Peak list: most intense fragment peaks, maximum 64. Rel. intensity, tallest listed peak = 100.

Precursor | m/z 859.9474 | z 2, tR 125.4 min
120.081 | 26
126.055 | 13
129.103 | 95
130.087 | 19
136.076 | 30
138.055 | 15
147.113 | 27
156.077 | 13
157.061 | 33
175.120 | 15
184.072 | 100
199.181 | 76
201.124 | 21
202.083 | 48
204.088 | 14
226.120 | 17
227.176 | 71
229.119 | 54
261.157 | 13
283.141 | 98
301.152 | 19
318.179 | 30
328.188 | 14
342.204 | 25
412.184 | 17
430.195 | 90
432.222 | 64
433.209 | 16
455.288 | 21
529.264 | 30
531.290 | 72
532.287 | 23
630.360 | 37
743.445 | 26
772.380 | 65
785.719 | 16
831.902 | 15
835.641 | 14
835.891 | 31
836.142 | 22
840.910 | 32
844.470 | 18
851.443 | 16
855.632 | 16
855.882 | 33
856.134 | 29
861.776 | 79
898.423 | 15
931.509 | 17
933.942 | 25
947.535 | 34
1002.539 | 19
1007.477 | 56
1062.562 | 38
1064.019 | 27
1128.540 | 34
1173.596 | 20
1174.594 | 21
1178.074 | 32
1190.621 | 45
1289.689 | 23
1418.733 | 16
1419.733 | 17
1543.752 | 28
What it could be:
1) (cam)-GSVEVQDGFLVVNGNK 70%
Measured neutral mass: 1717.880 Da
Ions assigned:
mz,ion
120.081,F immonium
129.103,y1-H2O
130.087,y1-NH3
147.113,y1
184.072,b2-H2O
201.124,int. VE-CO
202.083,b2
229.119,int. VE
261.157,y2
283.141,b3-H2O
301.152,b3
318.179,y3
328.188,int. VEV
412.184,b4-H2O
430.195,b4
432.222,y4
433.209,int. DGFL
529.264,b5
531.290,y5
630.360,y6
743.445,y7
947.535,y9
1062.562,y10
1173.596,y11-NH3
1174.594,y11-NH3 isotope
1190.621,y11
1289.689,y12
1418.733,y13
1419.733,y13 isotope

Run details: The origin of the sample is Bombyx mori. Experimental condition: extract: HILIC glycopeptide enrichment, trypsin in-solution digest. Cleaved with trypsin. Acquisition details: instrument Q Exactive HF, fragmentation HCD.